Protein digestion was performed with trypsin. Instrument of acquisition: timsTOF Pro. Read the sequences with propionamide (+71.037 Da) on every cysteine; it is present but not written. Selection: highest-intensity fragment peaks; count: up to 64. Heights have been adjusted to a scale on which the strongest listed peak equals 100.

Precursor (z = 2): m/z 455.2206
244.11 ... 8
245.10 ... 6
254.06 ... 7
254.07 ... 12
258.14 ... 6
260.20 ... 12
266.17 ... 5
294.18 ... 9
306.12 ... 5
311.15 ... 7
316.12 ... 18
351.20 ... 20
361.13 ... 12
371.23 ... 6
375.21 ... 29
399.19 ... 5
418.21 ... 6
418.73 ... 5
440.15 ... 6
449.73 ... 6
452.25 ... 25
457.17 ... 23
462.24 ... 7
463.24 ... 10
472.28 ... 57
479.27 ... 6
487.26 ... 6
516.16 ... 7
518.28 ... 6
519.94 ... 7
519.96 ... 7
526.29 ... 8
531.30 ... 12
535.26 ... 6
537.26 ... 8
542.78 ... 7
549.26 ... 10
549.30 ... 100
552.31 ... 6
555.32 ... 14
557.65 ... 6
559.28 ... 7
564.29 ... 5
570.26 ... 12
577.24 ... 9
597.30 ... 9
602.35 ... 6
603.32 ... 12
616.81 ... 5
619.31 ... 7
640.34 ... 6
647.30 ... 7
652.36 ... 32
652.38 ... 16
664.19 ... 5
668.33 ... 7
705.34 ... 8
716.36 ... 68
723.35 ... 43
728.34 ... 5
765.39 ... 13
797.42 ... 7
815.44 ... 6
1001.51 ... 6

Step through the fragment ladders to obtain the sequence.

The precursor has m/z 455.2206 and charge 2+, which gives a neutral mass of 908.427 Da.

The y series is read from the C-terminus and starts from water plus a proton (19.018):
y2 294.18: +275.16 = a gap that fits F + K (order open)
y3 351.20: +57.02 = G
y4 452.25: +101.05 = T
y5 549.30: +97.05 = P
y6 723.35: +174.05 = C(+71.04)
Mass difference, last y ion to MH+: 186.08 = W

So far the sequence reads WCPTG<gap 275.16>, with masses in place of the unread parts.

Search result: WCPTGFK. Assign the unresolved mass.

The gap of 275.16 is FK, calculated 275.163.
Peptide mass: 908.421 Da (calculated).

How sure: firm
Fragment matches: 549.30 = y5, 723.35 = y6, 452.25 = y4, 351.20 = y3, 361.13 = b2, 531.30 = y5-H2O, 294.18 = y2, 705.34 = y6-H2O